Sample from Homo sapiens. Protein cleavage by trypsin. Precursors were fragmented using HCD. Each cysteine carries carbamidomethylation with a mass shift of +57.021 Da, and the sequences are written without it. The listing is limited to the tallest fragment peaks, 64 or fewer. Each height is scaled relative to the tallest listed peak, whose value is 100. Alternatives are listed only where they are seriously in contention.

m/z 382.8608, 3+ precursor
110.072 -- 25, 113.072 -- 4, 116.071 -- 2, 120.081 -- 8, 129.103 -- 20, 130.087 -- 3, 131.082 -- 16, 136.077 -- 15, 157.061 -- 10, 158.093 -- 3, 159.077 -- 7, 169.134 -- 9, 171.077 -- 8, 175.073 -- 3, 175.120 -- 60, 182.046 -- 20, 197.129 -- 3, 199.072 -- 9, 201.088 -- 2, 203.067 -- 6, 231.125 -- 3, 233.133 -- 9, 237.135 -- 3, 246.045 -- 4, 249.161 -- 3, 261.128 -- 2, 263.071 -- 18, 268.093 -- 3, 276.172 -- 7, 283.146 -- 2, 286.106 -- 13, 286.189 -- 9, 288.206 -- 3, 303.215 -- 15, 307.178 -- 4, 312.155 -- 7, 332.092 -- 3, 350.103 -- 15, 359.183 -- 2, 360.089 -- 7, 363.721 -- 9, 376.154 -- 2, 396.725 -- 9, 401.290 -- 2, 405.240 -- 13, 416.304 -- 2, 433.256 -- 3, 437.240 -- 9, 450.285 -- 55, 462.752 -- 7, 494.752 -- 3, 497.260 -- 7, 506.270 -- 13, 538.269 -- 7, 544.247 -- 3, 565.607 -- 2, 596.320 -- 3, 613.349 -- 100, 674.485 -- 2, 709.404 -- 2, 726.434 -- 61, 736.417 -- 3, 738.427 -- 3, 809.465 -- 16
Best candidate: ASDM[Oxidation]LYFKR
Confidence in the match: very strong
Not ruled out: nothing close
Chemical formula: C51H79N13O15S
Calculated mass: 1145.5539 Da
Error: +5.8 ppm
Bonds covered: 8 of 8
Protein match: Huntingtin-interacting protein 1-related protein (HIP1R, O75146)
Residues: 267-275
Peak annotations: y4 (613.349) | y5 (726.434) | y1 (175.120) | y3 (450.285) | int DM[Oxidation] (263.071) | a2 (131.082) | imm. Y (136.077) | y2 (303.215) | int SDM[Oxidation] (350.103) | y8-CH4SO++ (506.270) | y6-CH4SO++ (405.240) | y2-NH3 (286.189) | y6++ (437.240) | y5++ (363.721) | int M[Oxidation]L-CO (233.133) | imm. F (120.081) | y8++ (538.269) | y7-CH4SO++ (462.752) | int FK (276.172) | b2 (159.077) | int SD (203.067) | y4++ (307.178) | int SD-CO (175.073) | y4-NH3 (596.320) | int SDM[Oxidation]-H2O (332.092) | y7++ (494.752) | y3-NH3 (433.256) | y1-NH3 (158.093) | int DM[Oxidation]L (376.154) | y5-NH3 (709.404) | int M[Oxidation]L (261.128) | y8+++ (359.183)